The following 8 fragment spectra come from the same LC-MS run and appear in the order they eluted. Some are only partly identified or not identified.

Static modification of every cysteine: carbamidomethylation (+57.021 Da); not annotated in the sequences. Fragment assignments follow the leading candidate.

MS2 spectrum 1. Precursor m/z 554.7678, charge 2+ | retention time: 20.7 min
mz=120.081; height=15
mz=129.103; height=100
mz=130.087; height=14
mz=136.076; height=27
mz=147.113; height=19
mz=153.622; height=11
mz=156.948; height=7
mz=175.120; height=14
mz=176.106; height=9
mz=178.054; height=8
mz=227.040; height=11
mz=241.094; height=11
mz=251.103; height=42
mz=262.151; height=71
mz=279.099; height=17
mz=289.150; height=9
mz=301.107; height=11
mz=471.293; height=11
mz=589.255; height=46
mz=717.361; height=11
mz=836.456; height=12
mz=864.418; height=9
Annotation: y1+ (175.12); y2+ (262.15); y5+ (589.26); y6+ (717.36); b2+ (279.10); a2+ (251.10); imm. Y (136.08)
Proposed peptide: DYLKPDDSR (confidence 90%)
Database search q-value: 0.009
Stretches of unproven order: D1-Y2, P5-D7

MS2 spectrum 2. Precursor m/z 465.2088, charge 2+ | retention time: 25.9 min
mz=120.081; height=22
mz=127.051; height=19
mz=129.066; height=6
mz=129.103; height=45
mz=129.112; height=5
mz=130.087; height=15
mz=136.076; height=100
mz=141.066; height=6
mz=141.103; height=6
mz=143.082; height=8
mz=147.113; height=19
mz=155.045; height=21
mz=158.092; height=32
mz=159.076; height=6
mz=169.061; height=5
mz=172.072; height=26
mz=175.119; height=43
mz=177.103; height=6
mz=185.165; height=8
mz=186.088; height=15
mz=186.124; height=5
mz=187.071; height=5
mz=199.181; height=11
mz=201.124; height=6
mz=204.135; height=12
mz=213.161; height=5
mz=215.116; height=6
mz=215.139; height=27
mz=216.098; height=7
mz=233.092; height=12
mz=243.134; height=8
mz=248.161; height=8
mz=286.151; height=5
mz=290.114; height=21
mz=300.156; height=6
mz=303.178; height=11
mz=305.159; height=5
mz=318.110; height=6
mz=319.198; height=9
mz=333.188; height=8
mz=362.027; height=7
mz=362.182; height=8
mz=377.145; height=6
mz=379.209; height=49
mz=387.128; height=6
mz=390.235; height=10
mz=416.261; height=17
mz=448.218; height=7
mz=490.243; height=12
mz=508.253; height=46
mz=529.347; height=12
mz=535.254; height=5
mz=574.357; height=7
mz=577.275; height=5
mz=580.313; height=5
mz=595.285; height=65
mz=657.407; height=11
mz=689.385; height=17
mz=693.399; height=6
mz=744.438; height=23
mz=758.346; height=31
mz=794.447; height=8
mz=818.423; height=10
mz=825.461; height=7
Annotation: y1+ (175.12); y3+ (379.21); y5+ (595.29); y6+ (758.35); b2+ (172.07); y1-NH3+ (158.09); y2-NH3+ (215.12); y3-NH3+ (362.18); y5-H2O+ (577.28); b2-NH3+ (155.05); b3-NH3+ (318.11); imm. F (120.08); imm. Y (136.08)
Proposed peptide: NGYTDFGR (confidence 60%)

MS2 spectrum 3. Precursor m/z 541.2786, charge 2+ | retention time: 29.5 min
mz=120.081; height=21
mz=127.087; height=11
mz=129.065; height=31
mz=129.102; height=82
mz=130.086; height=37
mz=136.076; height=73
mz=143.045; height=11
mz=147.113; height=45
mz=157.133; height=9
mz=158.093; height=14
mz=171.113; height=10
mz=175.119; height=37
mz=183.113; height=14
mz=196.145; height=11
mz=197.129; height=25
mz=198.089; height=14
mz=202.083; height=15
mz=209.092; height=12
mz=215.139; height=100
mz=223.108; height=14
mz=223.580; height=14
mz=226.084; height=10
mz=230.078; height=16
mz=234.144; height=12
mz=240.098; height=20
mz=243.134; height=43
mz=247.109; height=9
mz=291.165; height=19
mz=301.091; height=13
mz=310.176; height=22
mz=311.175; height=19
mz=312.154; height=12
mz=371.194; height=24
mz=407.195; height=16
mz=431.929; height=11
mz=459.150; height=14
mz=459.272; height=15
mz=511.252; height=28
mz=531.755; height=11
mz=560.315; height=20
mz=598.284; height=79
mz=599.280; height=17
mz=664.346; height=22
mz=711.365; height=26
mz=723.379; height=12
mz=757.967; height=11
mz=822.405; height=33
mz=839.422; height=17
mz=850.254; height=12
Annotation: y1+ (147.11); y2+ (310.18); y4+ (511.25); y5+ (598.28); y6+ (711.37); y7+ (839.42); b2+ (243.13); b3+ (371.19); y1-H2O+ (129.10); y1-NH3+ (130.09); y3-NH3+ (407.20); y7-NH3+ (822.41); a2+ (215.14); internal SN (202.08); imm. Y (136.08)
Proposed peptide: LEQISSNYK (confidence 95%)
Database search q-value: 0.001
Stretches of unproven order: L1-E2, S6-N7

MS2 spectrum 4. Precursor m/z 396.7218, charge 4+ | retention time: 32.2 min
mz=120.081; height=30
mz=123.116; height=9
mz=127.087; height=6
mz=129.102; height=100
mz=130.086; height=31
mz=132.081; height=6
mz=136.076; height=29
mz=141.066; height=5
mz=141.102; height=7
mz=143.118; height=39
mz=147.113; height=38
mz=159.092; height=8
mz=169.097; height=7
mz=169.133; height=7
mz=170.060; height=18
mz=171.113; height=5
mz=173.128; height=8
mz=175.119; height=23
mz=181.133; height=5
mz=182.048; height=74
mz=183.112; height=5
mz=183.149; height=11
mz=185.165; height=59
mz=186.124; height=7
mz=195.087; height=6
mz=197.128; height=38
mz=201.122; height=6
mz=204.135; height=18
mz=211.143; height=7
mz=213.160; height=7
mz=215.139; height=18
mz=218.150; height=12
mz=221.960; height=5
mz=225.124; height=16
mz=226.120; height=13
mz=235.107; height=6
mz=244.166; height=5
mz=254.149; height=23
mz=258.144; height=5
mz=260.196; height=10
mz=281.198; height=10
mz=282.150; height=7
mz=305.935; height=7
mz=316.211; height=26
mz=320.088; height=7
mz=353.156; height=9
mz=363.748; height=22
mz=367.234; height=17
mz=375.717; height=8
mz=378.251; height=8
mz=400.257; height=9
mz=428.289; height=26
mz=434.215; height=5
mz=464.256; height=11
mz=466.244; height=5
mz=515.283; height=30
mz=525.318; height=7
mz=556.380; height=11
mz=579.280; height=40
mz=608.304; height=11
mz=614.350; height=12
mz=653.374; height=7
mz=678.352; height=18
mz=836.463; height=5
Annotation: none made
Proposed peptide: none found

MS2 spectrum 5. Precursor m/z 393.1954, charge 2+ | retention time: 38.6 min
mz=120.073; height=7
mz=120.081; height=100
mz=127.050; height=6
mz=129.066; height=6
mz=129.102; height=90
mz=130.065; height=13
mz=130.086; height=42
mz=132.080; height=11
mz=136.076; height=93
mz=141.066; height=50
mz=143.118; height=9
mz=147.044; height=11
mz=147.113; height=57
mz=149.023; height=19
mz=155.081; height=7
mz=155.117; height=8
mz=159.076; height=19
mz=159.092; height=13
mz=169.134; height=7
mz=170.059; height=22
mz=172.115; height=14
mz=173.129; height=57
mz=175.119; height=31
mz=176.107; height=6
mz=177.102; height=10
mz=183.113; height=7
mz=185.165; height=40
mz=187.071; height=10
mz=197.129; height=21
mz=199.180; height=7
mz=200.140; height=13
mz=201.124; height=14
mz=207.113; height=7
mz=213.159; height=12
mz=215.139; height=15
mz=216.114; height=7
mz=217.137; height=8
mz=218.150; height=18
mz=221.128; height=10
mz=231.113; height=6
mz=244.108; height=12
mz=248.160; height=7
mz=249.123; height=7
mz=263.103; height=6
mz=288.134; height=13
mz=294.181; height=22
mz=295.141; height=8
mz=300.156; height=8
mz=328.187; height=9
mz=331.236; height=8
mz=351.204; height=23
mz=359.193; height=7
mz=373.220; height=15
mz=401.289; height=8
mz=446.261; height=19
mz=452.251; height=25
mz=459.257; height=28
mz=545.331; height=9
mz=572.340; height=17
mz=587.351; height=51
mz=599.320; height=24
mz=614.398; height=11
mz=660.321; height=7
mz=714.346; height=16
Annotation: y1+ (147.11); y2+ (294.18); y3+ (351.20); y4+ (452.25); y5+ (599.32); y6+ (714.35); b2+ (187.07); y1-H2O+ (129.10); y1-NH3+ (130.09); a2+ (159.08); imm. F (120.08)
Proposed peptide: ADFTGFK (confidence 95%)
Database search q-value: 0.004
Stretches of unproven order: none

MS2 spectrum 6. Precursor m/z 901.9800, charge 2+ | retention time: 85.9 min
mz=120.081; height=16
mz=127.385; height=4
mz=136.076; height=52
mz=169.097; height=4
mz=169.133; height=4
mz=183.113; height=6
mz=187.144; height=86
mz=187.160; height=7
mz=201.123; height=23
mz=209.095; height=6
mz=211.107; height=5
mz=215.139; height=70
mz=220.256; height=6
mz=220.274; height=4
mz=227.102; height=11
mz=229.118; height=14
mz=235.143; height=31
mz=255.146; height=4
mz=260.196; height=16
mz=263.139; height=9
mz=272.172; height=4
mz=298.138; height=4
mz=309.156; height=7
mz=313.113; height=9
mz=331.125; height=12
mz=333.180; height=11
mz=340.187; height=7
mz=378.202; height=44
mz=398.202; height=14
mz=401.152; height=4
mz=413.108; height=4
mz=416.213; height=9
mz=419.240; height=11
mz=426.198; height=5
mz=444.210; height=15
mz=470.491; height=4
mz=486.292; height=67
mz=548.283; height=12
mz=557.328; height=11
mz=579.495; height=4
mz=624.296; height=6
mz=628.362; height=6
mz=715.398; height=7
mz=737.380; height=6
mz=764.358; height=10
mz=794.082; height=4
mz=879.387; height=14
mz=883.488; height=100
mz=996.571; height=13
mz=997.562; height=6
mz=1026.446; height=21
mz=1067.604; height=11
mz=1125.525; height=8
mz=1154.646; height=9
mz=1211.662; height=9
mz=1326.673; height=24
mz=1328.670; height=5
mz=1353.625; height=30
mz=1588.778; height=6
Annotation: none made
Proposed peptide: unassigned

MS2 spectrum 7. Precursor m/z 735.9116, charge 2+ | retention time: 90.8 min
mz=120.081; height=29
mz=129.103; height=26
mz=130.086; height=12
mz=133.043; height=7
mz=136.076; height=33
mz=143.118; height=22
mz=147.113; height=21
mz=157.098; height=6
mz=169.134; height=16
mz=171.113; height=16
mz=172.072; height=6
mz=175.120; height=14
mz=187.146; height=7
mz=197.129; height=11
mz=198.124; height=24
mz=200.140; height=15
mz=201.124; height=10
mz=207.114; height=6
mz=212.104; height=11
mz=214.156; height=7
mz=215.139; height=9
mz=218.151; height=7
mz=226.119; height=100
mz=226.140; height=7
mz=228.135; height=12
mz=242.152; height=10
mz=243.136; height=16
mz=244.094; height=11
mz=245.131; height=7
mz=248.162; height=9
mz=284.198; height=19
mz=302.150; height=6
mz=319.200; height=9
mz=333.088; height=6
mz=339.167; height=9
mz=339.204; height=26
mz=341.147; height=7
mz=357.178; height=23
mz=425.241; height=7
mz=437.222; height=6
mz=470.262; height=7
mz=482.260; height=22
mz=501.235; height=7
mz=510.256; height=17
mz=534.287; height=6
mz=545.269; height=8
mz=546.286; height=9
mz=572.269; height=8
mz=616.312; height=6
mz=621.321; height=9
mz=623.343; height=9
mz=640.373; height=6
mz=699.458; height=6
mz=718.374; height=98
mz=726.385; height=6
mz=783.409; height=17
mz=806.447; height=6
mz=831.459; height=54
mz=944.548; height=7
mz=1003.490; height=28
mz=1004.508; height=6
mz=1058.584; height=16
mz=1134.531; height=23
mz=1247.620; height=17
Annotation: none made
Proposed peptide: unknown

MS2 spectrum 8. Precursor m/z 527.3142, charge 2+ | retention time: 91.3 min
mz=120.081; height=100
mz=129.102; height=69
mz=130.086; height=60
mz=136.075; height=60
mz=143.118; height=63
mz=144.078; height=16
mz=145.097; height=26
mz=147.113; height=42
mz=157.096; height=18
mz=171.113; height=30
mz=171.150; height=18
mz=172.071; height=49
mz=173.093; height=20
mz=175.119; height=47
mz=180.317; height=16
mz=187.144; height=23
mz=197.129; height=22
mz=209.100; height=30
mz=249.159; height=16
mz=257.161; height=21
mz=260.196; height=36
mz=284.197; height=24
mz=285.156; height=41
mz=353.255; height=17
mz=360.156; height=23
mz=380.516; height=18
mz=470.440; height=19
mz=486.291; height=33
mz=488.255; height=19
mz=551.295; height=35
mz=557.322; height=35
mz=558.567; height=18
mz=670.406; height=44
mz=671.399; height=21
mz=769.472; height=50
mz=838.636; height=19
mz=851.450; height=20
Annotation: y1+ (175.12); y4+ (557.32); y5+ (670.41); y6+ (769.47); b2+ (172.07); b3+ (285.16); a2+ (144.08); a3+ (257.16)
Proposed peptide: NGIVLWPVR (confidence 90%)
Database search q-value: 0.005
Stretches of unproven order: N1-G2, W6-V8

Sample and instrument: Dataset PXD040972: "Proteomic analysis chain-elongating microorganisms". Recorded for this sample: organism: Clostridium kluyveri-dominated enrichment culture; material: cell pellet; medium: mineral medium. Digestion was done with trypsin. These are HCD spectra acquired on Q Exactive.